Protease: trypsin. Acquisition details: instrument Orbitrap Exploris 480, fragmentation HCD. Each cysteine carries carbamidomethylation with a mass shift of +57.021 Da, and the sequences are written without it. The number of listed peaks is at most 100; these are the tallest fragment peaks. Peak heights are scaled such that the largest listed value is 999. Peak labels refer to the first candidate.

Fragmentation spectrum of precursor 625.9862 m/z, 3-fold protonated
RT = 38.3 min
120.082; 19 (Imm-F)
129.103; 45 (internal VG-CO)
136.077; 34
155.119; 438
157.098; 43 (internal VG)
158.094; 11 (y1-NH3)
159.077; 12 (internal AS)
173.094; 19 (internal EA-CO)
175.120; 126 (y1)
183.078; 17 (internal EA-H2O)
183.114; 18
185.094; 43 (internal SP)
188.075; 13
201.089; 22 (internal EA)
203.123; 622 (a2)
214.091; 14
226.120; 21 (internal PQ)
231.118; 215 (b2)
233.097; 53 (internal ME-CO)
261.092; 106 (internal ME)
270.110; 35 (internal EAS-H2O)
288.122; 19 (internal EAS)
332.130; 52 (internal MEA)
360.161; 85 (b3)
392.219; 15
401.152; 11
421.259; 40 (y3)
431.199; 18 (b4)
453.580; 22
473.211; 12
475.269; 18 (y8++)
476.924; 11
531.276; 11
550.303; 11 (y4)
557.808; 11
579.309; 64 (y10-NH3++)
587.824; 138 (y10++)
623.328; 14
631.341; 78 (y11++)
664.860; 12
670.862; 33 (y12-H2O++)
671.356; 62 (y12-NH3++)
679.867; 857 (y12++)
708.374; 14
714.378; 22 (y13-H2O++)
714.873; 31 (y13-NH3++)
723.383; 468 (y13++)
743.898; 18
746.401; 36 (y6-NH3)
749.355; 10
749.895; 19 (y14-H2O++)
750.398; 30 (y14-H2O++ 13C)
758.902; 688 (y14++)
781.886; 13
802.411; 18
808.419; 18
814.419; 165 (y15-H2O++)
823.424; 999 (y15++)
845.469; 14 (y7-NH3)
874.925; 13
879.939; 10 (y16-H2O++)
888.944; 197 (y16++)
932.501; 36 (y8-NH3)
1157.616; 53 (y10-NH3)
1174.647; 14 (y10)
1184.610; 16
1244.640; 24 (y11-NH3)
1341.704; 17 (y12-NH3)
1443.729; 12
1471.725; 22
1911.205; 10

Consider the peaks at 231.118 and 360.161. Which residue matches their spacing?
Gap: 129.043 | Match: glutamate (E) | Residue mass: 129.043

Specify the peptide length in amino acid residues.
A total of 17 residues.

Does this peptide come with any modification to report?
No modifications to list.

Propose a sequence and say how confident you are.
VMEASPSPQSVGREFVR
Reliability: near certain
Competing matches: -

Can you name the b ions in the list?
b2, b3 and b4.

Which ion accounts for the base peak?
For m/z 823.424, the assignment is y15++: the last 15 residues (EASPSPQSVGREFVR), charge 2+.